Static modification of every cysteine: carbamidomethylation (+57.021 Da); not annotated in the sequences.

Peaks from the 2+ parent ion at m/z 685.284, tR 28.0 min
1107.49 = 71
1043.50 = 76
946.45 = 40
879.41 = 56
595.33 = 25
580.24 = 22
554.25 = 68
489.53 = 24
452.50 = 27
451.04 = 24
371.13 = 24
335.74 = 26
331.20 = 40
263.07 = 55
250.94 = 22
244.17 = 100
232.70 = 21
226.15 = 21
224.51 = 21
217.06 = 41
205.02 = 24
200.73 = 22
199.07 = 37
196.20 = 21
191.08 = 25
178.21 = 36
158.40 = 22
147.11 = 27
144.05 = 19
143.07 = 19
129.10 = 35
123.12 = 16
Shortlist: {"M(+15.99)DPMCM(+15.99)QLSPK": "98%"}
Modifications: oxidation on M1 and oxidation on M6 | Chemical formula: C54H92N14O19S4 | Backbone bonds with an ion: 5 of 10 | Protein: Hydrogenase maturation protease (Fjoh_3909, A5FCZ1) | Protein's organism: Flavobacterium johnsoniae
Fragment matches:
* 244.17 = y2
* 1043.50 = y9-64
* 1107.49 = y9
* 554.25 = y9(2+)
* 879.41 = y7
* 263.07 = b2
* 946.45 = y8-64
* 331.20 = y3
* 199.07 = b2-64
* 129.10 = y1-18
* 147.11 = y1
* 226.15 = y2-18

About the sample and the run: The biological source of the sample is Flavobacterium johnsoniae UW101. Recorded for this sample: strain: UW101; extract: SDS-PAGE gel bands, trypsin digest. Digested with trypsin. Spectra from Orbitrap Fusion Lumos.